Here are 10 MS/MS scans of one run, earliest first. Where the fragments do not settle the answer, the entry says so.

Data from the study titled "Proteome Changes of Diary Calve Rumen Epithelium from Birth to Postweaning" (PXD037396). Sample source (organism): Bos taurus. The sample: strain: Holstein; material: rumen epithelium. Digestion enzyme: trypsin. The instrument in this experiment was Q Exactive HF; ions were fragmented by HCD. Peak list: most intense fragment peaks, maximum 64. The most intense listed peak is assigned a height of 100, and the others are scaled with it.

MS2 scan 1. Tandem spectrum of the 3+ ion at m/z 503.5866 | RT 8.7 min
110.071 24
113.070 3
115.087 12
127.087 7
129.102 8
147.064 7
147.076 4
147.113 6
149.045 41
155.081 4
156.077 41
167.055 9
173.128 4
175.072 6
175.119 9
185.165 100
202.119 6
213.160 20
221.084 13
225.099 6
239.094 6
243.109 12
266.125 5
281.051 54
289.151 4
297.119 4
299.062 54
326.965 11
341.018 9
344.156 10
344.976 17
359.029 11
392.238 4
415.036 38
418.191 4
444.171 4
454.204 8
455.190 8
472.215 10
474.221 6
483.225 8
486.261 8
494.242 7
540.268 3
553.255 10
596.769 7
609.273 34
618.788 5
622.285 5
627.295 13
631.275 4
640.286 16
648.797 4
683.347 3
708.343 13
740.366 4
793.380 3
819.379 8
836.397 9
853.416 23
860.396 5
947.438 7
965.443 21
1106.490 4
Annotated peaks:
- 156.077: y1
- 243.109: y2
- 344.156: y3
- 472.215: y4
- 609.273: y5
- 708.343: y6
- 836.397: y7
- 965.443: y8
- 483.225: y8++
- 648.797: y11++
- 213.160: b2
- 225.099: y2-H2O
- 454.204: y4-H2O
- 455.190: y4-NH3
- 819.379: y7-NH3
- 947.438: y8-H2O
- 474.221: y8-H2O++
- 553.255: y9-NH3++
- 596.769: y10-NH3++
- 640.286: y11-NH3++
- 185.165: a2
- 147.076: internal SS-CO
- 175.072: internal SS
- 266.125: internal HQ
- 110.071: imm. H
Best hit: VISSR[Deamidated]EQVHQTSH (0.90)
Mods: citrullination on R5 | Calculated mass: 1507.7379 Da | Mass error: +0.0 ppm | Order not shown by the fragments: V1-I2, S3-R5

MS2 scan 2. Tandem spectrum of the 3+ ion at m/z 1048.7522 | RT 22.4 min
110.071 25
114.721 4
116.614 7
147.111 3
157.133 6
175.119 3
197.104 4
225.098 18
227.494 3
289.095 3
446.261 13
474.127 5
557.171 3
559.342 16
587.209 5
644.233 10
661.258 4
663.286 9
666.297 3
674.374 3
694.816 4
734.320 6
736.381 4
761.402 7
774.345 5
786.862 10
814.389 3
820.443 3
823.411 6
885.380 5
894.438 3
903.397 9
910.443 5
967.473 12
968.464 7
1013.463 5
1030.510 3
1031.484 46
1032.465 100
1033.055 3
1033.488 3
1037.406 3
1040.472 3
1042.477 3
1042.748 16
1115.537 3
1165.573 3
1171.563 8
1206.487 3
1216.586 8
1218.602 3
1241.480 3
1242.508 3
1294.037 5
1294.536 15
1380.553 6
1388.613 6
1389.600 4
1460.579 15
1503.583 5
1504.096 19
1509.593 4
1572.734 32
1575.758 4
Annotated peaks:
- 175.119: y1
- 663.286: y6
- 734.320: y7
- 1216.586: y12
- 1294.536: y23++
- 1380.553: y25++
- 1460.579: y26++
- 1504.096: y27++
- 225.098: b2
- 557.171: b5
- 1241.480: b22++
- 197.104: a2
- 1042.748: p-H2O+++
- 110.071: imm. H
Best hit: HSC[Carbamidomethyl]GDGFC[Carbamidomethyl]SRPN[Deamidated]MC[Carbamidomethyl]TC[Carbamidomethyl]PSGQIAPSC[Carbamidomethyl]GSR (0.75); or HSC[Carbamidomethyl]GDGFC[Carbamidomethyl]SRPNMC[Carbamidomethyl]TC[Carbamidomethyl]PSGQ[Deamidated]IAPSC[Carbamidomethyl]GSR (0.05); or none of these (0.20)

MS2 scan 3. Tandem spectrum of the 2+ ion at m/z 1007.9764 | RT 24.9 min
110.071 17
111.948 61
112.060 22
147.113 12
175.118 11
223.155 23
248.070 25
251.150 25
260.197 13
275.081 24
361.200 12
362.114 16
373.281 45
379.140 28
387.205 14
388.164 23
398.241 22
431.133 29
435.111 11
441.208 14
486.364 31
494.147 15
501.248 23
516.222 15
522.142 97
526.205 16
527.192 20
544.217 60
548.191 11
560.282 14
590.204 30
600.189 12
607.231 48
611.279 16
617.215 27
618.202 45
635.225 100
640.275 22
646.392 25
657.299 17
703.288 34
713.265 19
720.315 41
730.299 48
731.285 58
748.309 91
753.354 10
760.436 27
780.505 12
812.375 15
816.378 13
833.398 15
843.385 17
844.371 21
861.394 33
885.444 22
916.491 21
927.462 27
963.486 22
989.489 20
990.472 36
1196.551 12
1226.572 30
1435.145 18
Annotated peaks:
- 147.113: y1
- 560.282: y4
- 885.444: y7
- 251.150: b2
- 1226.572: b10
- 657.299: y5-H2O
- 361.200: b3-H2O
- 861.394: b14-NH3++
- 223.155: a2
- 110.071: imm. H
Best hit: HLQTYGEHYPLDHFEK picked at isotope +1 (0.35); or none of these (0.65)

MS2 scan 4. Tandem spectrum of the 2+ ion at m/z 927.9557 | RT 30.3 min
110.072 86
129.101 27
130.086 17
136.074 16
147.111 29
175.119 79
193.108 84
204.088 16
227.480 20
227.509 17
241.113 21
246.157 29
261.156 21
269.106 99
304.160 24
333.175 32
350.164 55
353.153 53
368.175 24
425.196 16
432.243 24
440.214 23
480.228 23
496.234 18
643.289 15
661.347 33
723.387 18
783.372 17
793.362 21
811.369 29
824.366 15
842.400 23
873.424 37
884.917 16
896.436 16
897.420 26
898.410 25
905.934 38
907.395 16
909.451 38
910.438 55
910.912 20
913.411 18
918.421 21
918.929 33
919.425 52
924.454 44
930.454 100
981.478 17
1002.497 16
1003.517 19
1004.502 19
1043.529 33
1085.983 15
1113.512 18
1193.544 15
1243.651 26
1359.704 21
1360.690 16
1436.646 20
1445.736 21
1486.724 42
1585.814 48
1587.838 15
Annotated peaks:
- 147.111: y1
- 333.175: y3
- 432.243: y4
- 661.347: y6
- 873.424: y8
- 930.454: y9
- 1043.529: y10
- 1243.651: y12
- 1486.724: y15
- 1585.814: y16
- 269.106: b2
- 368.175: b3
- 425.196: b4
- 496.234: b5
- 811.369: b8
- 924.454: b9
- 981.478: b10
- 1193.544: b12
- 129.101: y1-H2O
- 130.086: y1-NH3
- 913.411: y9-NH3
- 350.164: b3-H2O
- 793.362: b8-H2O
- 241.113: a2
- 783.372: a8
- 918.929: p-NH3++
- 110.072: imm. H
- 919.425: p-NH3++ isotope
Best hit: HMVGADSLIGPDTQVGEK picked at isotope +1 (0.99)
Mods: none | Calculated mass: 1852.8989 Da | Order not shown by the fragments: H1-M2, S7-L8, P11-D12, T13-Q14, G16-E17

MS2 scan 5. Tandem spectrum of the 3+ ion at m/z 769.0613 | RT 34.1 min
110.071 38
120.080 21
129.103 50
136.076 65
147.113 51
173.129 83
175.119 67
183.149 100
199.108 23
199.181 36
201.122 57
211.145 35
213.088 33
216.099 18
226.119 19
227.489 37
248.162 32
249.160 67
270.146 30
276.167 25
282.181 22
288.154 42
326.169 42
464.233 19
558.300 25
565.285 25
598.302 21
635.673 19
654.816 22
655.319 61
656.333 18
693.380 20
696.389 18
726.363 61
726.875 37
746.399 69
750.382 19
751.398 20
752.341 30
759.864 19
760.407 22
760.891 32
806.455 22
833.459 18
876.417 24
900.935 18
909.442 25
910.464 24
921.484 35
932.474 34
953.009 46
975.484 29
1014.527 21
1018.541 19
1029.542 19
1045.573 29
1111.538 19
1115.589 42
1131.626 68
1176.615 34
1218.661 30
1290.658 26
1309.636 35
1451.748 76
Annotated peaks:
- 147.113: y1
- 248.162: y2
- 464.233: y4
- 565.285: y5
- 693.380: y6
- 806.455: y7
- 921.484: y8
- 1131.626: y10
- 1218.661: y11
- 909.442: y17++
- 1014.527: y19++
- 129.103: y1-H2O
- 900.935: y17-NH3++
- 656.333: b6-NH3
- 249.160: a2
- 282.181: internal PIA
- 326.169: internal PID
- 136.076: imm. Y
Best hit: LYPIAN[Deamidated]GNNQSPIDIKTSETK picked at isotope +1 (0.65); or LYPIANGNN[Deamidated]QSPIDIKTSETK picked at isotope +1 (0.10); or LYPIANGN[Deamidated]NQSPIDIKTSETK picked at isotope +1 (0.10); or none of these (0.15)

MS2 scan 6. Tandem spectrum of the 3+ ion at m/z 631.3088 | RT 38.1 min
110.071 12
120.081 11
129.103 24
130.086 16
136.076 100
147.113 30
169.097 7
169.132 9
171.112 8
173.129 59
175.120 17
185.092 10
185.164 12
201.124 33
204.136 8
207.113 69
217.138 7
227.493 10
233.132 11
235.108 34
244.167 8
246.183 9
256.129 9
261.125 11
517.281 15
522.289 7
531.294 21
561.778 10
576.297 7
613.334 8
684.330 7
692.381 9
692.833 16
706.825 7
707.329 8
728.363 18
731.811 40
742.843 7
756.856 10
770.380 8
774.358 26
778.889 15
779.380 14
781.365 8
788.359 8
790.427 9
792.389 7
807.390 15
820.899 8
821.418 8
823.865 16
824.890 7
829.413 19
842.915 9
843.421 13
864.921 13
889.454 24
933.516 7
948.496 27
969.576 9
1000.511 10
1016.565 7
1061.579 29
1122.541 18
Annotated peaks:
- 147.113: y1
- 246.183: y2
- 1122.541: y10
- 561.778: y10++
- 692.833: y12++
- 728.363: y13++
- 778.889: y14++
- 829.413: y15++
- 864.921: y16++
- 235.108: b2
- 770.380: b7
- 129.103: y1-H2O
- 130.086: y1-NH3
- 684.330: y12-NH3++
- 820.899: y15-NH3++
- 207.113: a2
- 136.076: imm. Y
Best hit: YATTAYVPSEQVNLAVK and a calcium ion in place of two protons (+37.947 Da), position not fixed by the fragments (0.90)

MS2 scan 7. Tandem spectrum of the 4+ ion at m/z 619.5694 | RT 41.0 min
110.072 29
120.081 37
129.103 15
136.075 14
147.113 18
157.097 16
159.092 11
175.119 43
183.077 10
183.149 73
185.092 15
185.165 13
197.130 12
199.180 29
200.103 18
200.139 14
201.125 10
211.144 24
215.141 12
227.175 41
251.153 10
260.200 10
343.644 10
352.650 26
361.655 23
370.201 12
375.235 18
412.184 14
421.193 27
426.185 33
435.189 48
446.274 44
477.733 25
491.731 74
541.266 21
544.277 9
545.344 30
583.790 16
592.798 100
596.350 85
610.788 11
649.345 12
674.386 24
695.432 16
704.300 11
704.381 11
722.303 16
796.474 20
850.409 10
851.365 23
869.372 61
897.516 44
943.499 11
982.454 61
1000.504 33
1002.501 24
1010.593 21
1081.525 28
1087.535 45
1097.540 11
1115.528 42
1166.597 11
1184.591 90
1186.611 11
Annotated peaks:
- 175.119: y1
- 375.235: y3
- 446.274: y4
- 545.344: y5
- 674.386: y6
- 1000.504: y10
- 1087.535: y11
- 544.277: y11++
- 1184.591: y12
- 592.798: y12++
- 649.345: y13++
- 251.153: b2
- 722.303: b6
- 361.655: b6++
- 869.372: b7
- 435.189: b7++
- 982.454: b8
- 491.731: b8++
- 1081.525: b9
- 541.266: b9++
- 583.790: y12-H2O++
- 370.201: b3-H2O
- 704.300: b6-H2O
- 352.650: b6-H2O++
- 851.365: b7-H2O
- 426.185: b7-H2O++
- 157.097: internal PS-CO
- 183.149: internal PL-CO
- 185.092: internal PS
- 197.130: internal VP
- 201.125: internal TV
- 211.144: internal PL
- 110.072: imm. H
- 120.081: imm. F
Best hit: HLHC[Carbamidomethyl]SSFLVPLPSGGT[Dehydrated]EEVATVR (0.55); or HLHC[Carbamidomethyl]SSFLVPLPSGGTE[Dehydrated]EVATVR (0.25); or none of these (0.20)

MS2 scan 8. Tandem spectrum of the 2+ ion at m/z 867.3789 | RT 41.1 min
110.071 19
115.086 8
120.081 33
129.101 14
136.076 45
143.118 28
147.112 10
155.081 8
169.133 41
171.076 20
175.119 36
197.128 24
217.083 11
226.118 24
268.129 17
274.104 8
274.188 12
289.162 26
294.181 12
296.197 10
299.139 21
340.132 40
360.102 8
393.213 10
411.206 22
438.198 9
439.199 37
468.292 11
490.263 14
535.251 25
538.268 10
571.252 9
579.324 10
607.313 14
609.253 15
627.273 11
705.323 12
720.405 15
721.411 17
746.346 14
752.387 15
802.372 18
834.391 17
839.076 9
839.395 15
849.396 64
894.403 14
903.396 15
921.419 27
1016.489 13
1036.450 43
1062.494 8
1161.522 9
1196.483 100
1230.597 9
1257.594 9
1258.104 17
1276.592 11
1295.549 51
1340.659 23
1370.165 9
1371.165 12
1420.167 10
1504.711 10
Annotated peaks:
- 175.119: y1
- 274.188: y2
- 490.263: y4
- 834.391: y7
- 921.419: y8
- 1036.450: y9
- 1196.483: y10
- 1295.549: y11
- 746.346: y13++
- 340.132: b3
- 439.199: b4
- 538.268: b5
- 411.206: a4
- 296.197: internal VPV
- 571.252: internal PVVC[Carbamidomethyl]D
Best hit: C[Pyro-carbamidomethyl]VPVVC[Carbamidomethyl]DSSQESEVR (0.75); or none of these (0.25)

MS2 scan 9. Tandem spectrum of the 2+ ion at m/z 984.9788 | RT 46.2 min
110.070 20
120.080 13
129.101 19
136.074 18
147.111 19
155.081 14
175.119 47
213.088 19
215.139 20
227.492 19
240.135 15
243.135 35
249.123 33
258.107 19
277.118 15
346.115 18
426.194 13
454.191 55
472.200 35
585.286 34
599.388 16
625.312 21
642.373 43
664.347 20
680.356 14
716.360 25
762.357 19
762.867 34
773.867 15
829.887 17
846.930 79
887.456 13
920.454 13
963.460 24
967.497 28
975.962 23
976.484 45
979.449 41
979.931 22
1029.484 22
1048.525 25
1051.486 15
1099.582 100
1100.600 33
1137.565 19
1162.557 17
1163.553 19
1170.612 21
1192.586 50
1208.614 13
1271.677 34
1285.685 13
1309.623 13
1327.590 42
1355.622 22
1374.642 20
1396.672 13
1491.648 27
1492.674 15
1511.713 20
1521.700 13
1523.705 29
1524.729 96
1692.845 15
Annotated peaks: no assignments
Best hit: unknown

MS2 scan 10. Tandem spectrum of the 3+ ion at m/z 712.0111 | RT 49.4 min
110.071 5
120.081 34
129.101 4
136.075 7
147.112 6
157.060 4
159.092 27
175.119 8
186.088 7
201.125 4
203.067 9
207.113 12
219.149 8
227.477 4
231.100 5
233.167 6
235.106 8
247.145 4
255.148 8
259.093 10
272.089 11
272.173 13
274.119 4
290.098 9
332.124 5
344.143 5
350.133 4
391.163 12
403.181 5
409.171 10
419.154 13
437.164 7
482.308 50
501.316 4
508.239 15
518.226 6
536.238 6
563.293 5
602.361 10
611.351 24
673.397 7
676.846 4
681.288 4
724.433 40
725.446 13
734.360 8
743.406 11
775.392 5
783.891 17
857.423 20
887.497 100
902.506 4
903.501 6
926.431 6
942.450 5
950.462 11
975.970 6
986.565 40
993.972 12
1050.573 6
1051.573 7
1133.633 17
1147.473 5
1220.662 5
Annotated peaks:
- 175.119: y1
- 272.173: y2
- 501.316: y4
- 602.361: y5
- 673.397: y6
- 676.846: y12++
- 734.360: y13++
- 783.891: y14++
- 857.423: y15++
- 950.462: y16++
- 993.972: y17++
- 235.106: b2
- 1147.473: b9
- 255.148: y2-NH3
- 775.392: y14-NH3++
- 403.181: b3-H2O
- 207.113: a2
- 120.081: imm. F
- 159.092: imm. W
Best hit: FSWFVDDVEVNTATTKPR with a sodium ion in place of a proton (+21.982 Da) (unlocalised) (0.90)